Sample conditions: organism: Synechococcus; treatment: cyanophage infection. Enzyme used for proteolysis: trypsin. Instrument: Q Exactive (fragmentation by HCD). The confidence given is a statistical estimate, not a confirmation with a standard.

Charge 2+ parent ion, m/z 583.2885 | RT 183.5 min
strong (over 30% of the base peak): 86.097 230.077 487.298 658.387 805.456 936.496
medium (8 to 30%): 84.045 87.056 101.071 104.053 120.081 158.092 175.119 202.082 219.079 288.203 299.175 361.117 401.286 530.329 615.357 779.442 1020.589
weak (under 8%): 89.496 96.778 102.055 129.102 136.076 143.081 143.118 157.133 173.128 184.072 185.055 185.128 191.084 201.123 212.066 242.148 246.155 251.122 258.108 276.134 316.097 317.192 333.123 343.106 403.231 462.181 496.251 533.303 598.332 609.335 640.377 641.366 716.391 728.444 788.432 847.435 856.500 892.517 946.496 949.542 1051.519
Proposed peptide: [+57.0215]-GDMFQELLR, 80%
What each peak is:
230.077: b2+
86.097: immonium L/I
805.456: y6+
658.387: y5+
936.496: y7+
175.119: y1+
202.082: a2+
158.092: y1-NH3+
530.329: y4+
104.053: immonium M
120.081: immonium F
361.117: b3+
87.056: a1+
401.286: y3+
288.203: y2+
101.071: immonium Q
84.045: immonium E-H2O
641.366: y5-NH3+
212.066: b2-H2O+
333.123: a3+
343.106: b3-H2O+
788.432: y6-NH3+
640.377: y5-H2O+
403.231: y6++
102.055: immonium E
258.108: QE internal
1051.519: y8+
276.134: FQ internal